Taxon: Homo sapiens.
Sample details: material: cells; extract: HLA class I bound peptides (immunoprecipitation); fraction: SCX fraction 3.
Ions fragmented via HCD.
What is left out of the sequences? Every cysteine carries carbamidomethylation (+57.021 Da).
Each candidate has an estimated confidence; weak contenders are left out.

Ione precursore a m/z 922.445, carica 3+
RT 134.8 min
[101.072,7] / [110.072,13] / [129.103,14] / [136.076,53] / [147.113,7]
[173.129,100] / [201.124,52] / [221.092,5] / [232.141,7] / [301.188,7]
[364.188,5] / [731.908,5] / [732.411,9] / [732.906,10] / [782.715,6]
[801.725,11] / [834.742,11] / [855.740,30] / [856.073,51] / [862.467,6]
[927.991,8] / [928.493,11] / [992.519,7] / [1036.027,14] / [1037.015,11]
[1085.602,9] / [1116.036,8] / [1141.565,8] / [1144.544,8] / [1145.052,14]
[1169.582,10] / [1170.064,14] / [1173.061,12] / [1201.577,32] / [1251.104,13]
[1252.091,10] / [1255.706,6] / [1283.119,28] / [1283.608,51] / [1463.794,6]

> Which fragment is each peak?
101.072 -> immonium Q; 110.072 -> immonium H; 129.103 -> y1-H2O; 136.076 -> immonium Y; 147.113 -> y1; 173.129 -> a2; 201.124 -> b2; 221.092 -> internal-YG; 301.188 -> y3; 364.188 -> b3; 732.411 -> y14²⁺; 732.906 -> y14²⁺ M+1; 855.740 -> y24³⁺; 856.073 -> y24³⁺ M+1; 862.467 -> y16²⁺; 927.991 -> y17²⁺; 928.493 -> y17²⁺ M+1; 992.519 -> y18²⁺; 1036.027 -> y19²⁺; 1085.602 -> y10; 1116.036 -> y20²⁺; 1144.544 -> y21²⁺; 1145.052 -> y21²⁺ M+1; 1169.582 -> y23-CH4SO²⁺; 1173.061 -> y22²⁺; 1201.577 -> y23²⁺; 1251.104 -> y24-CH4SO²⁺; 1255.706 -> y12; 1283.119 -> y24²⁺; 1463.794 -> y14

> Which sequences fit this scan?
TVYGGGCSEMLM(ox)AHAVTQLANRTPGK (prob. 0.90); else TVYGGGCSEM(ox)LMAHAVTQLANRTPGK (prob. 0.10)